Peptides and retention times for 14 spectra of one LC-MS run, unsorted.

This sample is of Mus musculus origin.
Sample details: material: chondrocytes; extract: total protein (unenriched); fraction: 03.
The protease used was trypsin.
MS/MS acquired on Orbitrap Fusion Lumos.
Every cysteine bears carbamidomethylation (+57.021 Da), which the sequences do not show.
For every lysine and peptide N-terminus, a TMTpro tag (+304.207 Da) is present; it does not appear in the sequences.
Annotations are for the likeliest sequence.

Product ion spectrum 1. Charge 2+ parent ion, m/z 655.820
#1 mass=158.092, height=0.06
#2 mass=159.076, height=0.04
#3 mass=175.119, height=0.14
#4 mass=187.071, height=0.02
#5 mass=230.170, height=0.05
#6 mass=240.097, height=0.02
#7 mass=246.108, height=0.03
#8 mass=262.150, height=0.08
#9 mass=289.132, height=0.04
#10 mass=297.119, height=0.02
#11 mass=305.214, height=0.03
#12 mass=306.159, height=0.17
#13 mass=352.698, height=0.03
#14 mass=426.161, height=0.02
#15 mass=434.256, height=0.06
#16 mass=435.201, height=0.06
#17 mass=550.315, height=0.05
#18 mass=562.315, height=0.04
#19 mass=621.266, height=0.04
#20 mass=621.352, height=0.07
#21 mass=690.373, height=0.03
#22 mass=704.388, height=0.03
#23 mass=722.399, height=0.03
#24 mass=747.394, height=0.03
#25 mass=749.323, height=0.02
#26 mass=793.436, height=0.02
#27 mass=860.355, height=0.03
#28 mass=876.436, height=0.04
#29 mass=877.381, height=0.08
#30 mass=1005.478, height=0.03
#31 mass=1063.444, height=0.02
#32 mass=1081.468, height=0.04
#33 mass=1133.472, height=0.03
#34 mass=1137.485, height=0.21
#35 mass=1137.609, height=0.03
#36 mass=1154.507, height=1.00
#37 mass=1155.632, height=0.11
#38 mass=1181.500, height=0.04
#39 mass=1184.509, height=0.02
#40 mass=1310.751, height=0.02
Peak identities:
ion	m/z
y1 +R	175.12
y2 +M	306.16
y3 +E	435.20
y5 +GE	621.27
y6 +Q	749.32
y7 +Q	877.38
b1 +E	434.26
b2 +Q	562.32
b3 +Q	690.37
b4 +G	747.39
b5 +E	876.44
b6 +E	1005.48
y1-17	158.09
y2-17	289.13
y7-17	860.36
tag ion	305.21
Match: EQQGEEMR (confident)
RT: 25.8 min

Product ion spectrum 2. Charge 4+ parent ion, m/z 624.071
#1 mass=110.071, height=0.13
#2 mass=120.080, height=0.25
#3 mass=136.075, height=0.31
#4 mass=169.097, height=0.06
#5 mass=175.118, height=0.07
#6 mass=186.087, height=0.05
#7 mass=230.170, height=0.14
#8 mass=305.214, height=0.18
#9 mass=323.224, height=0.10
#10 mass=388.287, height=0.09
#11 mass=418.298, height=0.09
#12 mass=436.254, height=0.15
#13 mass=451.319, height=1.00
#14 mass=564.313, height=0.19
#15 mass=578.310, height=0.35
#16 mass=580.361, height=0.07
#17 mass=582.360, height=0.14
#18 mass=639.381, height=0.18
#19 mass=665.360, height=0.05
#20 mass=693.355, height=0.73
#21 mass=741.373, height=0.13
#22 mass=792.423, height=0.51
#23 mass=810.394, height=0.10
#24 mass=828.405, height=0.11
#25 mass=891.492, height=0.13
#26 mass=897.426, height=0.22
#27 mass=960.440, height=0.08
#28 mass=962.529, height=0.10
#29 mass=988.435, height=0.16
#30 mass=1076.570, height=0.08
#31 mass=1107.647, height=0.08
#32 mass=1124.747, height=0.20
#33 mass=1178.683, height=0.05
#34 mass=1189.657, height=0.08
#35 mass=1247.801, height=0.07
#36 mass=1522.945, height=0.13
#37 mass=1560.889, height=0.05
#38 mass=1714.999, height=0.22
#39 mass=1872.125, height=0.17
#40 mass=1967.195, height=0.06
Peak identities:
ion	m/z
y1 +K	451.32
y2 +M	582.36
y3 +G	639.38
b1 +M	436.25
b2 +Q	564.31
b3 +E	693.36
b4 +V	792.42
b5 +V	891.49
b6 +A	962.53
b7 +N	1076.57
b8 +L	1189.66
a3	665.36
AN internal	186.09
Imm-Y	136.08
tag ion	305.21
Match: MQEVVANLQYDDGSGMK (confident)
RT: 96.7 min

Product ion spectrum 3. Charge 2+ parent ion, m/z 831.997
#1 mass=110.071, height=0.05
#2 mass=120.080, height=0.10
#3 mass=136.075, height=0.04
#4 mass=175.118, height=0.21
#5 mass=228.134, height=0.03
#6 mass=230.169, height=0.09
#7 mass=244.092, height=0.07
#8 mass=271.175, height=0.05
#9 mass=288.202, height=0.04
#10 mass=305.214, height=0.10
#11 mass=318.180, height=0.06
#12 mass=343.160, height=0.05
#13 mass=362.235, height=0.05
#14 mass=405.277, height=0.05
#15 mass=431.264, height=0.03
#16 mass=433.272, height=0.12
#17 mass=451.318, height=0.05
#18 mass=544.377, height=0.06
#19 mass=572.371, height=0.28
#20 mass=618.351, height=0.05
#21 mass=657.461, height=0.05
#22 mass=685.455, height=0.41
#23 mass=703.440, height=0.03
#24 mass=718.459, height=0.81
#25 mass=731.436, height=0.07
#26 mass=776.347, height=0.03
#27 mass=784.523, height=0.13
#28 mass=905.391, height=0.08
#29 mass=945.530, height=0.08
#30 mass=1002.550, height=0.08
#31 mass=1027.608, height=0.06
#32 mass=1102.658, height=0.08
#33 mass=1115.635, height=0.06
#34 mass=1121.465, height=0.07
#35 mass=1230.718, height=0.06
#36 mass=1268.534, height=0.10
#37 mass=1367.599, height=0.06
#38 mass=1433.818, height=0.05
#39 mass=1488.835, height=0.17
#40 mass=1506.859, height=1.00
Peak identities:
ion	m/z
y1 +R	175.12
y2 +L	288.20
y6	718.46
y10	1102.66
y11 +Q	1230.72
b1 +Q	433.27
b3 +QG	618.35
b4 +L	731.44
b6 +VD	945.53
b7 +G	1002.55
b8 +L	1115.64
y2-17	271.18
a1	405.28
a4	703.44
GLF internal	318.18
GLFL internal	431.26
Imm-F	120.08
tag ion	305.21
Match: QQGLVDGLFLLR (confident)
Another precursor seems to contribute: GPLLVQDVVFTDEMAHFDR, charge 3, m/z 831.76; its peaks: b3 572.37, b4 685.46, y6 776.35, b5 784.52, y7 905.39, b7 1027.61, y9 1121.47, y10 1268.53, y11 1367.60
RT: 114.8 min

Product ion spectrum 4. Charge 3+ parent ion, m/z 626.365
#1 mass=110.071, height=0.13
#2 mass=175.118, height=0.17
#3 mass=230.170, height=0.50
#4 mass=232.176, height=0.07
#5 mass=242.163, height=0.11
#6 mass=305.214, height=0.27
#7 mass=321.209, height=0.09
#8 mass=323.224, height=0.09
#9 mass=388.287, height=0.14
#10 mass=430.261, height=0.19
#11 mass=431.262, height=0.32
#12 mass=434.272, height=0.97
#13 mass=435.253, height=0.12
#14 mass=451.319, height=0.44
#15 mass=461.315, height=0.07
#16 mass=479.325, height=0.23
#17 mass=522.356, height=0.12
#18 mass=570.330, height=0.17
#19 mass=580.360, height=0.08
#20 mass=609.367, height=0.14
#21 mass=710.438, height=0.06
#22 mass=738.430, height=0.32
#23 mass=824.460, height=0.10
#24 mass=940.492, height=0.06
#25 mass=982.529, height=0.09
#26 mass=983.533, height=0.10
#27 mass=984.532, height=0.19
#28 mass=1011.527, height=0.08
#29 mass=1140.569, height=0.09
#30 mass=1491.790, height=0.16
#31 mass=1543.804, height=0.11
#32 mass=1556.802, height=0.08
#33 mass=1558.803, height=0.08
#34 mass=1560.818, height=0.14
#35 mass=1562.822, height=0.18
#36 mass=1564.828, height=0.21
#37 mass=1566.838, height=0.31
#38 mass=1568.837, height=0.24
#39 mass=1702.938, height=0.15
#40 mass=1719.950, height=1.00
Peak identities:
ion	m/z
y1 +K	451.32
y2 +E	580.36
y4 +GT	738.43
y6 +SD	940.49
y7 +A	1011.53
y8 +E	1140.57
b5^2+	570.33
tag ion	305.21
Match: KEASDGTEK (confident)
RT: 38.1 min

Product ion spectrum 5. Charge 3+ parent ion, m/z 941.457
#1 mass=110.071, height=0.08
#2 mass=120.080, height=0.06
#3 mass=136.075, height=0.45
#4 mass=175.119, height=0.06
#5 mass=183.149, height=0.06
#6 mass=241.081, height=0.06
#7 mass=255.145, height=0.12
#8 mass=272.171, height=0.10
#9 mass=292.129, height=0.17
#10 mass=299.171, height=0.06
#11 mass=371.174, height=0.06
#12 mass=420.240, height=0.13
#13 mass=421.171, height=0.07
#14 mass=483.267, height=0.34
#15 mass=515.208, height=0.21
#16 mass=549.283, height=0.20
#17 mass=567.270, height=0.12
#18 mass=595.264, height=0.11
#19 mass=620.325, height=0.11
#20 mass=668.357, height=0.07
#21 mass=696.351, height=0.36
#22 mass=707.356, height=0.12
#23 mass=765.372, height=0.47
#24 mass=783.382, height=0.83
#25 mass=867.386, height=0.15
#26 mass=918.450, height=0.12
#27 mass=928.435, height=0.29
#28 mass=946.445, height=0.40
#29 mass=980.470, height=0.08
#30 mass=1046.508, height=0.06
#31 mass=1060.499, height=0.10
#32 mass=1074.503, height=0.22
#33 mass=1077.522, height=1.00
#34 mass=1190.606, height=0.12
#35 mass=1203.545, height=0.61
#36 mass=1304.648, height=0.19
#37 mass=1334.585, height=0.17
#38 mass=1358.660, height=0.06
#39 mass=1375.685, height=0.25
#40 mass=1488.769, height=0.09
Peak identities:
ion	m/z
y1 +R	175.12
y2 +P	272.17
y4 +PN	483.27
y5 +H	620.33
y6 +S	707.36
y7 +C	867.39
y8 +L	980.47
y9 +P	1077.52
y10 +L	1190.61
y11 +N	1304.65
y12 +A	1375.69
y13 +I	1488.77
b1 +D	420.24
b2 +E	549.28
b3 +F	696.35
b4 +S	783.38
b5 +Y	946.45
b6 +Q	1074.50
b7 +E	1203.55
b8 +M	1334.59
y2-17	255.15
y9-17	1060.50
y12-17	1358.66
b4-18	765.37
b5-18	928.44
a3	668.36
a5	918.45
a6	1046.51
YQ internal	292.13
IAN internal	299.17
PLC internal	371.17
YQE internal	421.17
PLCSH internal	595.26
Imm-H	110.07
Imm-F	120.08
Imm-Y	136.08
Match: DEFSYQEMIANLPLCSHPNPR (confident)
RT: 105.3 min

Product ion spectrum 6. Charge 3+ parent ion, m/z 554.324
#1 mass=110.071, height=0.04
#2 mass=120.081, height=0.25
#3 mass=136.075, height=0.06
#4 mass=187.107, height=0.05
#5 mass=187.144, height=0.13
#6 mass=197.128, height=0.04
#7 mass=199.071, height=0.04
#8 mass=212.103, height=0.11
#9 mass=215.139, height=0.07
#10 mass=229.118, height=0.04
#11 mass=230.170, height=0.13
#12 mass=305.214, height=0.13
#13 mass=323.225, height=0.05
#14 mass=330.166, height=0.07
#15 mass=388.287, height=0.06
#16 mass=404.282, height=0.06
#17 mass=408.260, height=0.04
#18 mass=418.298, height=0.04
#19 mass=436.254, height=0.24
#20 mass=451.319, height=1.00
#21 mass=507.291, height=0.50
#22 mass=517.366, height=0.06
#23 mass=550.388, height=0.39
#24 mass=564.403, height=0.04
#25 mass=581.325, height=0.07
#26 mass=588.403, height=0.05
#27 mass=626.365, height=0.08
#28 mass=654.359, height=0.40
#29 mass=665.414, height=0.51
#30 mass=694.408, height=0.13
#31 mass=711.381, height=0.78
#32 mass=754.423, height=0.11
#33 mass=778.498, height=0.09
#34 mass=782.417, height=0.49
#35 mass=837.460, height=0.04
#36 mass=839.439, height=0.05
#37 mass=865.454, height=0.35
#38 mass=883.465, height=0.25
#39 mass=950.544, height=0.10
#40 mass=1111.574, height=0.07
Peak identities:
ion	m/z
y1 +K	451.32
y2 +V	550.39
y3 +D	665.41
y4 +L	778.50
b1 +M	436.25
b2 +A	507.29
b3 +F	654.36
b4 +G	711.38
b5 +A	782.42
b6 +T	883.47
b8 +LD	1111.57
b6-18	865.45
a1	408.26
a3	626.37
a5	754.42
TL-28 internal	187.14
TL-18 internal	197.13
TL internal	215.14
LD internal	229.12
TLD internal	330.17
Imm-F	120.08
tag ion	305.21
Match: MAFGATLDVK (confident)
RT: 95.5 min

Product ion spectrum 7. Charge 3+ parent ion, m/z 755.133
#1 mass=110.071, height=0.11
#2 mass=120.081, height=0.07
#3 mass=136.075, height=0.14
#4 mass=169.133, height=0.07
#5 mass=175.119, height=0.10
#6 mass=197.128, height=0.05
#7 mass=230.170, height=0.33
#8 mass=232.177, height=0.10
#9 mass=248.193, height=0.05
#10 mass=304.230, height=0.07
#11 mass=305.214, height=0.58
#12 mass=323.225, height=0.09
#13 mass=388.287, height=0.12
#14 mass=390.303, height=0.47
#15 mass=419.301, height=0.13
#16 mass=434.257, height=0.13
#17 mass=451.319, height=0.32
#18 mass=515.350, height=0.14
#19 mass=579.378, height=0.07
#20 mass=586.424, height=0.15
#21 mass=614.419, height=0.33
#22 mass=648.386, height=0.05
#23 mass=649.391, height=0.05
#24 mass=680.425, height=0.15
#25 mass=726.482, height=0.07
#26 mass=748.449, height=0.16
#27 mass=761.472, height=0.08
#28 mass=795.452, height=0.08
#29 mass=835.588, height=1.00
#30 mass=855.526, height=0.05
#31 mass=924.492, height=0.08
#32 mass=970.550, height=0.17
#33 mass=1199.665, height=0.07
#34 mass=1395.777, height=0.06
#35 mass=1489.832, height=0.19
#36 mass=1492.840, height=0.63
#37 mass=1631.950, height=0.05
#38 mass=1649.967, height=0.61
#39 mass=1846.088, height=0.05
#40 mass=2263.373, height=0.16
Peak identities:
ion	m/z
y1 +K	451.32
y2 +Q	579.38
y3 +T	680.43
y4 +D	795.45
y5 +E	924.49
y9	1649.97
y11 +PV	1846.09
b2 +LP	515.35
b3 +V	614.42
y9-18	1631.95
a1	390.30
a3	586.42
parent	2263.37
PPVK internal	726.48
PPVKE internal	855.53
PPVKED internal	970.55
tag ion	305.21
Match: LPVPPVKEDTQK (confident)
RT: 79.6 min

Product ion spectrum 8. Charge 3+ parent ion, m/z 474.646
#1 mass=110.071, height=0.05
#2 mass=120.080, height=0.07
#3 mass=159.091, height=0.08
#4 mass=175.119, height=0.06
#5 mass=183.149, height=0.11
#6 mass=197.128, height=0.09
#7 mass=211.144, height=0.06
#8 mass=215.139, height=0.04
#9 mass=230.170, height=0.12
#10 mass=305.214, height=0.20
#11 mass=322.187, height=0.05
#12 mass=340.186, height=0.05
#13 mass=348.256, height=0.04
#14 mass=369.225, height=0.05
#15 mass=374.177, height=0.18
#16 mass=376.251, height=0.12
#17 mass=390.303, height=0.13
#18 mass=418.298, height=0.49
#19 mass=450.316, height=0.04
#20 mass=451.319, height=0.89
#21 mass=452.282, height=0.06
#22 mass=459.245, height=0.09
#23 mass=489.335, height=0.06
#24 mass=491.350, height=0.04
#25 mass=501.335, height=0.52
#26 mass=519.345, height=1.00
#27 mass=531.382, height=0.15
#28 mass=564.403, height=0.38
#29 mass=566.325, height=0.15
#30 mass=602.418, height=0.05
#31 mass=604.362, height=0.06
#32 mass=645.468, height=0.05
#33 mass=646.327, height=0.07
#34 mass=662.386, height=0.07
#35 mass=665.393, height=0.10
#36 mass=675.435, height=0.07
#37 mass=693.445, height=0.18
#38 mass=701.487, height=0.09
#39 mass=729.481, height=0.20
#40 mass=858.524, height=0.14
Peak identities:
ion	m/z
y1 +K	451.32
y2 +L	564.40
y3 +E	693.45
b1 +L	418.30
b2 +T	519.35
b4 +PL	729.48
b5 +E	858.52
y3-18	675.44
b2-18	501.34
a1	390.30
a2	491.35
a4	701.49
PL-28 internal	183.15
PL internal	211.14
PLE internal	340.19
tag ion	305.21
Match: LTPLELK (confident)
RT: 95.6 min

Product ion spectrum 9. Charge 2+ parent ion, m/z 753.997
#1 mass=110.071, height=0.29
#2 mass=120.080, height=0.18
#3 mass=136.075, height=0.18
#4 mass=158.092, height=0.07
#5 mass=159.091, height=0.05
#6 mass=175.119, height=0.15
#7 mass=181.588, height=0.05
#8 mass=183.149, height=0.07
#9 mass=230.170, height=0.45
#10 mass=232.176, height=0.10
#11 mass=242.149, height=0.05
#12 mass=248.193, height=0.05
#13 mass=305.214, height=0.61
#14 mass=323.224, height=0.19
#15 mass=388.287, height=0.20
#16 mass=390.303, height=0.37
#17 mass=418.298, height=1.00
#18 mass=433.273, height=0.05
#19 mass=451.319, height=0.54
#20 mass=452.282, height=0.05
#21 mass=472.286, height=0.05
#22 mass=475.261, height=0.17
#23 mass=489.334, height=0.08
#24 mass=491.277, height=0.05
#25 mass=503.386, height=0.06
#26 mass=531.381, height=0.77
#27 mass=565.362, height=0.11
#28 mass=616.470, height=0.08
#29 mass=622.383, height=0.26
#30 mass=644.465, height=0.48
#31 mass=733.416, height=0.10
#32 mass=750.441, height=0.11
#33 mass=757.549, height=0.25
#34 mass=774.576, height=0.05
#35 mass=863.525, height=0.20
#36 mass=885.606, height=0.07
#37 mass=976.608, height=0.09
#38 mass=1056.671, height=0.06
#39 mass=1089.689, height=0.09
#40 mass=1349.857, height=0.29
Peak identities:
ion	m/z
y1 +K	451.32
y2 +N	565.36
y3 +G	622.38
y4 +Q	750.44
y5 +L	863.53
y6 +I	976.61
y7 +L	1089.69
b1 +I	418.30
b2 +L	531.38
b3 +I	644.47
b4 +L	757.55
b5 +Q	885.61
b7 +GN	1056.67
y4-17	733.42
a1	390.30
a2	503.39
a3	616.47
LQ internal	242.15
tag ion	305.21
Match: ILILQGNK (confident)
RT: 94.1 min

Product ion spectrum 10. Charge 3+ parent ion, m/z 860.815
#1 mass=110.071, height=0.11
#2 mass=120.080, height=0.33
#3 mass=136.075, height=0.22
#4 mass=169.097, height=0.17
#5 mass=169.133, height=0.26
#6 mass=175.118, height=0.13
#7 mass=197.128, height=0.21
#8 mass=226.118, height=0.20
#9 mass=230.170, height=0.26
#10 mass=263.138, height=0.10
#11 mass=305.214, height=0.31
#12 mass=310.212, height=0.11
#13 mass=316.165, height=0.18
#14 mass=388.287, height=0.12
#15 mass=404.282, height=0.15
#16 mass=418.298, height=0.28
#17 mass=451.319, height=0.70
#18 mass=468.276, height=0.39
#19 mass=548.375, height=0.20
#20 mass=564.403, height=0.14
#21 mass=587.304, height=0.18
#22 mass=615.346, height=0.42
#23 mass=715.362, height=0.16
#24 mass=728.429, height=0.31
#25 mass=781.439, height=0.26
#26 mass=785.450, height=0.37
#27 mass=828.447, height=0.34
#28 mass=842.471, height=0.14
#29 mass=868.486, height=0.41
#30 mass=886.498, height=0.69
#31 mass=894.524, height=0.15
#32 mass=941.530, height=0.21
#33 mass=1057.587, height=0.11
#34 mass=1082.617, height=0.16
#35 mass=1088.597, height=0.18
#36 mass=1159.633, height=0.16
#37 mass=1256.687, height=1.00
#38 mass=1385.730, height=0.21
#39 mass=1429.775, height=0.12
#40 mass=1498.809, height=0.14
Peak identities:
ion	m/z
y1 +R	175.12
y5	587.30
y6 +Q	715.36
y7 +I	828.45
y8 +I	941.53
y9 +F	1088.60
y10 +A	1159.63
y11 +P	1256.69
y12 +E	1385.73
y13 +L	1498.81
b1 +Y	468.28
b2 +F	615.35
b3 +L	728.43
b4 +G	785.45
b5 +T	886.50
b7 +PV	1082.62
b5-18	868.49
b16-17^2+	1057.59
PA internal	169.10
PV-28 internal	169.13
PV internal	197.13
PVL internal	310.21
PAF internal	316.17
Imm-H	110.07
Imm-F	120.08
Imm-Y	136.08
tag ion	305.21
Match: YFLGTPVLEPAFIIQHFAGR (confident)
RT: 127.8 min

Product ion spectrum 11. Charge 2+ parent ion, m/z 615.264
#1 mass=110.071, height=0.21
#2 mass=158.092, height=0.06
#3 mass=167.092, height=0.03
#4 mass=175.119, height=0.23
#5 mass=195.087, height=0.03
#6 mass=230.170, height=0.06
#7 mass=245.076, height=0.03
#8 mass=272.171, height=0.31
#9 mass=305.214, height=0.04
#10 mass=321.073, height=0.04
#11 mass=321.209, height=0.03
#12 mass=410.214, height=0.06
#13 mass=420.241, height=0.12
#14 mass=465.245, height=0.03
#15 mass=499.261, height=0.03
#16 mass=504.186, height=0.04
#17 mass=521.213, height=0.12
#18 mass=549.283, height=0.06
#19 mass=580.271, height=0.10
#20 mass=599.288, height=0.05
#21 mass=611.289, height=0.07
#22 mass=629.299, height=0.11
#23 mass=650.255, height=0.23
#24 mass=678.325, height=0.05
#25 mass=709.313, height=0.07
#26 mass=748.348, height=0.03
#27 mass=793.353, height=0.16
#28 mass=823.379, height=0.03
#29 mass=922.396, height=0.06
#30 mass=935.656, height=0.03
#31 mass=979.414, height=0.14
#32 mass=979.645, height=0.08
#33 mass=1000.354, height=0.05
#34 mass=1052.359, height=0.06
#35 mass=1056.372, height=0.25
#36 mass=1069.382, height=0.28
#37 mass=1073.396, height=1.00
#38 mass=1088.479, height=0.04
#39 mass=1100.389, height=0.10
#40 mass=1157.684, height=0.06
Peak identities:
ion	m/z
y1 +R	175.12
y4 +CGE	521.21
y5 +E	650.26
b1 +C	465.25
b2 +D	580.27
b3 +E	709.31
y1-17	158.09
y4-17	504.19
tag ion	305.21
Match: CDECGER (confident)
RT: 18.4 min

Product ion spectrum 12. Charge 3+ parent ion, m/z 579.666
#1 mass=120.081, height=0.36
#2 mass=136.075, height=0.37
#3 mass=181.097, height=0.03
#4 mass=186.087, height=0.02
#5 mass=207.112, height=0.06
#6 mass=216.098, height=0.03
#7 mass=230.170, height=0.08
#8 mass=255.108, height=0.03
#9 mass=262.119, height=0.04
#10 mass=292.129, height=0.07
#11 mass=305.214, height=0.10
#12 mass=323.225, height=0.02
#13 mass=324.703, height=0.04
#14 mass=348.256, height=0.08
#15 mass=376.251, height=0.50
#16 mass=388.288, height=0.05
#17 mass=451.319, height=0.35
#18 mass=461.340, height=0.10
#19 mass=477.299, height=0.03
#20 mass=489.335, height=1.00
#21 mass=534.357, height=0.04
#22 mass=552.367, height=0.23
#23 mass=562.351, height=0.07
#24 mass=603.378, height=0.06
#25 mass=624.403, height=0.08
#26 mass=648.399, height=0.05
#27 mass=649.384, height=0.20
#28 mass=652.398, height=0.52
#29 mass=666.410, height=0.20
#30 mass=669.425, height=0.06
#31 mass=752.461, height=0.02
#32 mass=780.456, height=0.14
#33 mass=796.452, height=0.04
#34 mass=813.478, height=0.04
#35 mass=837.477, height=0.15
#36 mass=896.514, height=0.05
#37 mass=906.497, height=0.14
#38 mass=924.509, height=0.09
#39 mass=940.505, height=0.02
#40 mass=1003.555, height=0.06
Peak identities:
ion	m/z
y1 +K	451.32
y2 +T	552.37
y3 +N	666.41
y4 +F	813.48
b1 +A	376.25
b2 +I	489.34
b3 +Y	652.40
b4 +Q	780.46
b5 +G	837.48
b6 +S	924.51
y2-18	534.36
y3-18	648.40
y3-17	649.38
y3-18^2+	324.70
y4-17	796.45
y6-17	940.51
b6-18	906.50
a1	348.26
a2	461.34
a3	624.40
a4	752.46
a6	896.51
QG internal	186.09
NT internal	216.10
FN internal	262.12
YQ internal	292.13
Imm-F	120.08
Imm-Y	136.08
tag ion	305.21
Match: AIYQGSFNTK (confident)
RT: 71.0 min

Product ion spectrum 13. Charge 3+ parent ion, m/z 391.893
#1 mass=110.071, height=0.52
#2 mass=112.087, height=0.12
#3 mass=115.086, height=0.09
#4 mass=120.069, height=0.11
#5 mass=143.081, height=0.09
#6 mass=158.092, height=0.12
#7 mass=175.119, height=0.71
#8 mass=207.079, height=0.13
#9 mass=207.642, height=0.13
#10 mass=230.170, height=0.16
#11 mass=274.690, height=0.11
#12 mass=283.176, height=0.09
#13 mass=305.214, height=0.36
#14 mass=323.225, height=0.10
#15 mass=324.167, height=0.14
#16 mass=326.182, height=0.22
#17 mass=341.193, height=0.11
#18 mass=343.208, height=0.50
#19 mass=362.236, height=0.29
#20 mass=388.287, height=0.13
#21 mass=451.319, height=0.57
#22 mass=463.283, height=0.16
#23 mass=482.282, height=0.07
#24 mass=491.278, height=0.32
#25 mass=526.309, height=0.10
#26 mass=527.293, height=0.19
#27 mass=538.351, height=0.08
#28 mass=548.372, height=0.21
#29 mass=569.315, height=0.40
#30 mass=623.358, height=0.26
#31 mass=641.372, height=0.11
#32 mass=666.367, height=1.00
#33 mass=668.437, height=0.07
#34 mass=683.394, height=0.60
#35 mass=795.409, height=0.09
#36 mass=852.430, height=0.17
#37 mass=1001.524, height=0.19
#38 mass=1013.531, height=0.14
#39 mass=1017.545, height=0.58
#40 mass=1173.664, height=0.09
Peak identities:
ion	m/z
y1 +R	175.12
y3 +PA	343.21
y6 +PSR	683.39
b1 +G	362.24
b2 +E	491.28
y1-17	158.09
y3-17	326.18
y4-17	482.28
y5-17	569.32
y6-17	666.37
y7-17	795.41
a2	463.28
parent	1173.66
PSR internal	341.19
Imm-R-17	112.09
tag ion	305.21
Match: GEPSRPAR (fairly confident)
RT: 17.3 min

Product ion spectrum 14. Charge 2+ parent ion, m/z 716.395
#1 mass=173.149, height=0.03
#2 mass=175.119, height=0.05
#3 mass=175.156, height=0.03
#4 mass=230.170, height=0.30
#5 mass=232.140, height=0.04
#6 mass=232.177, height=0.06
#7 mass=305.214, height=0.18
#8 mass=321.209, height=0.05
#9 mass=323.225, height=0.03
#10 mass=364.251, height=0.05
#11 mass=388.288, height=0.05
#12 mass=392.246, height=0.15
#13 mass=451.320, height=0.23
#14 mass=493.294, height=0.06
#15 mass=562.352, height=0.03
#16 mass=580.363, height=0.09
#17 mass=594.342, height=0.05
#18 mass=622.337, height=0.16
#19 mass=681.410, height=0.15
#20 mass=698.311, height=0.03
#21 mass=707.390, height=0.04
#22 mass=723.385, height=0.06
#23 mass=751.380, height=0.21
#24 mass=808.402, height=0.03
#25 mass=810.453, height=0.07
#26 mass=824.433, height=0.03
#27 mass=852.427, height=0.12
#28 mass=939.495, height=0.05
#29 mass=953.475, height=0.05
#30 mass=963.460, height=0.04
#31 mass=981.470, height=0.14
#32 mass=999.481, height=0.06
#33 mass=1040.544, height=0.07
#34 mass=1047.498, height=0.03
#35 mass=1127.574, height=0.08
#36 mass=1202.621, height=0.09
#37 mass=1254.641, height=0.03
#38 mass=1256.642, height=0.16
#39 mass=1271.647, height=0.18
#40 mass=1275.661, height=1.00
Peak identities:
ion	m/z
y1 +K	451.32
y2 +E	580.36
y3 +T	681.41
y4 +E	810.45
y5 +E	939.50
y6 +T	1040.54
b1 +S	392.25
b2 +T	493.29
b3 +E	622.34
b4 +E	751.38
b5 +T	852.43
b6 +E	981.47
y2-18	562.35
b6-18	963.46
a1	364.25
a3	594.34
a4	723.39
a5	824.43
a6	953.48
parent-18^2+	707.39
tag ion	305.21
Match: STEETEK (confident)
RT: 34.5 min